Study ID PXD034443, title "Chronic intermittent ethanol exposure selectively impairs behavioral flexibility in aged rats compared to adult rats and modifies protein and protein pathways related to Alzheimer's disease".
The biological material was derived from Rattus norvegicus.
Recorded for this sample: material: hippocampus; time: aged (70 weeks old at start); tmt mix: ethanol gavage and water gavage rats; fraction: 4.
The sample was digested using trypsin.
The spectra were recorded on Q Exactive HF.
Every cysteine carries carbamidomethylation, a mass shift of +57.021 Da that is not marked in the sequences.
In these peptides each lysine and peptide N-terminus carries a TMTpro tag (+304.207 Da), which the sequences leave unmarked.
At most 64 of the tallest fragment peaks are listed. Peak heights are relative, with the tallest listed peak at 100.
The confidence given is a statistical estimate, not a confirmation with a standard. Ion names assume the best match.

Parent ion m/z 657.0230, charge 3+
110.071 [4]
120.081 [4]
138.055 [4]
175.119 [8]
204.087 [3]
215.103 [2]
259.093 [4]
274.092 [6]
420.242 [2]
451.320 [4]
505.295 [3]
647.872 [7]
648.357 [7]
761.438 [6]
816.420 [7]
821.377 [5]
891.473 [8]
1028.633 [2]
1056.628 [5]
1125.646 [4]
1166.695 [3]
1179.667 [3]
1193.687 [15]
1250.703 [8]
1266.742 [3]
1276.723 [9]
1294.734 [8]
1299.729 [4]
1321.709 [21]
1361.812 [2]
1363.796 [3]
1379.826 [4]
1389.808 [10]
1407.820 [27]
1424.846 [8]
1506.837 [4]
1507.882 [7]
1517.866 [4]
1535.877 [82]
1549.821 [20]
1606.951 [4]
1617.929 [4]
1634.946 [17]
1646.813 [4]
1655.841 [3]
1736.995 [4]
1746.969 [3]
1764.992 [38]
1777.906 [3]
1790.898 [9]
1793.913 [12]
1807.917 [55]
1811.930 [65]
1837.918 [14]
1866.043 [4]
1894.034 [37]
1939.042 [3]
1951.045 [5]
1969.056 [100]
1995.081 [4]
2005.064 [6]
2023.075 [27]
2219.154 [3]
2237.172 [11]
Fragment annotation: no ion series assigned
Proposed peptides: not identified